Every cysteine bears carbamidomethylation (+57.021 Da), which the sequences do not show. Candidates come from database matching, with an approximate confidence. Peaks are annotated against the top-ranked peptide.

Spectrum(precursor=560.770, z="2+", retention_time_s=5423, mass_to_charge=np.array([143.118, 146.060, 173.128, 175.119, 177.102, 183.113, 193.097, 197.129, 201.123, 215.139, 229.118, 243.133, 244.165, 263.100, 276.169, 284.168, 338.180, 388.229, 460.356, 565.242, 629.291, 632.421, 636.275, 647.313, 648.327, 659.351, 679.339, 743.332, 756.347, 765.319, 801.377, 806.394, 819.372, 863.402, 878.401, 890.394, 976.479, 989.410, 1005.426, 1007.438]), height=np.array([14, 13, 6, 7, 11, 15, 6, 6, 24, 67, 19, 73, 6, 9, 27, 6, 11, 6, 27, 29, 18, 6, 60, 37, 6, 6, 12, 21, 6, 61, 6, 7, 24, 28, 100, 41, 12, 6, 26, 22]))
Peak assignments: 175.119 [y1]; 276.169 [y2]; 565.242 [y4]; 636.275 [y5]; 765.319 [y6]; 878.401 [y7]; 1007.438 [y8]; 243.133 [b2]; 215.139 [a2]
Hits: {"LQ[+0.9840]LEACETR": "firm"}
Modifications: deamidation on Q2 | Explained intensity: 51% | Backbone bonds with an ion: 7 of 8 | Source protein: Plectin (PLEC, Q15149) | Order not shown by the fragments: C6-E7

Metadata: Sampled organism(s): Homo sapiens. Sample conditions: strain: U2OS; material: whole cell lysate; method: SILAC (light vs heavy arginine), Q Exactive Top10 DDA. Protein digestion was performed with trypsin. Fragmentation used: HCD.